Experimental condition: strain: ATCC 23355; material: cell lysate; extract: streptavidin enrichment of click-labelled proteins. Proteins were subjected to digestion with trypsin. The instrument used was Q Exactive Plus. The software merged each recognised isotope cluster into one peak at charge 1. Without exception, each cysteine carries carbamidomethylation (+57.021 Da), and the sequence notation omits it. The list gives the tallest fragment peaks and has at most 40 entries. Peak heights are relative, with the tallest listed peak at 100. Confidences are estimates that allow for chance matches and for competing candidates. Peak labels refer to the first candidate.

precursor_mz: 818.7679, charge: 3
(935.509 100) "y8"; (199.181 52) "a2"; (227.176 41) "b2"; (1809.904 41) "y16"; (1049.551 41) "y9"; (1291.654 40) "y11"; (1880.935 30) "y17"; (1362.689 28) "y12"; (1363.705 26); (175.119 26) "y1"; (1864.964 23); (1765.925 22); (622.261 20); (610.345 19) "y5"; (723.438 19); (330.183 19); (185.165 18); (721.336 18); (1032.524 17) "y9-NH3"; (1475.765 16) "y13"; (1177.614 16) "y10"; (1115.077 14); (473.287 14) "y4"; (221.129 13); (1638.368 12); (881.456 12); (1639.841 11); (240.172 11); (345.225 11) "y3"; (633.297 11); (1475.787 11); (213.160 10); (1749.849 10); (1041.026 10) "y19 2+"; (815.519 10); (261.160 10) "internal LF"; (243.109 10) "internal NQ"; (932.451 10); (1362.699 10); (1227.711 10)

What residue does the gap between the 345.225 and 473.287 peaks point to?
The spacing comes out at 128.062. That corresponds to glutamine (Q), residue mass 128.059.

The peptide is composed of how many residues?
Peptide length = 22 residues.

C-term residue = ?
Arginine (R)

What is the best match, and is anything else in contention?
1. ILFSLAGNYLANQNPDLHQAVR, 0.99

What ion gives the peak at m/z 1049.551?
m/z 1049.551 corresponds to y9, i.e. the last 9 residues (NPDLHQAVR), charge 1+.

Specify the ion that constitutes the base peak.
You are looking at y8 at m/z 935.509, which corresponds to the last 8 residues (PDLHQAVR), charge 1+.

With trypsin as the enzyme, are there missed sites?
The peptide contains none.

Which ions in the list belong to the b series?
b2.